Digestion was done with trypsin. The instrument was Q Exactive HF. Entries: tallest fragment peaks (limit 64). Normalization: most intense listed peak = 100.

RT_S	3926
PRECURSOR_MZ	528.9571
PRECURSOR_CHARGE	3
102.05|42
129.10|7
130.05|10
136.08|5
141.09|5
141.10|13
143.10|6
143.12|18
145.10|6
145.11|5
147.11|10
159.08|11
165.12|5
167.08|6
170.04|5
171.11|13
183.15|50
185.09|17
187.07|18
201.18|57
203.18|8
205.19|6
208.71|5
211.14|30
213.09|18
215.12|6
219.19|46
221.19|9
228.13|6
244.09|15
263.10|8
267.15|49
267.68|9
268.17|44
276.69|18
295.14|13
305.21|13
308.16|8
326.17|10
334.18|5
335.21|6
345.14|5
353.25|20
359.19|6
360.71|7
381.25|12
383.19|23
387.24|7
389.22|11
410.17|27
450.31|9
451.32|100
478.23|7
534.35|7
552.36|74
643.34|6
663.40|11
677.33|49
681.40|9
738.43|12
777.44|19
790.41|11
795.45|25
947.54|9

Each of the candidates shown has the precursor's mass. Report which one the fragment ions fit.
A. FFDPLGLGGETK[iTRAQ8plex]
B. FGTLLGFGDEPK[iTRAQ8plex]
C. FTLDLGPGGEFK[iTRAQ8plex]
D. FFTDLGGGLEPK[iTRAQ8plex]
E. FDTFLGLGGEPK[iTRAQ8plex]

A. Matched fragment ions of the b and y series: 10 for A, 1 for B, 1 for C, 2 for D and 2 for E.

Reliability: 0.99
Fragment ions: 451.32 (y1) | 552.36 (y2) | 276.69 (y2 2+) | 681.40 (y3) | 738.43 (y4) | 795.45 (y5) | 295.14 (b2) | 410.17 (b3) | 677.33 (b6) | 790.41 (b7) | 534.35 (y2-H2O) | 267.68 (y2-H2O 2+) | 663.40 (y3-H2O) | 360.71 (y4-H2O 2+) | 777.44 (y5-H2O) | 389.22 (y5-H2O 2+) | 947.54 (y7-H2O) | 267.15 (a2) | 143.12 (internal LG-CO) | 159.08 (internal GE-CO) | 171.11 (internal LG) | 183.15 (internal PL-CO) | 185.09 (internal DP-CO) | 187.07 (internal GE) | 211.14 (internal PL) | 213.09 (internal DP) | 228.13 (internal GLG) | 244.09 (internal GGE) | 263.10 (internal FD) | 268.17 (internal PLG) | 326.17 (internal DPL) | 345.14 (internal GGET) | 381.25 (internal PLGL) | 383.19 (internal DPLG) | 102.05 (imm. E) | 305.21 (tag ion)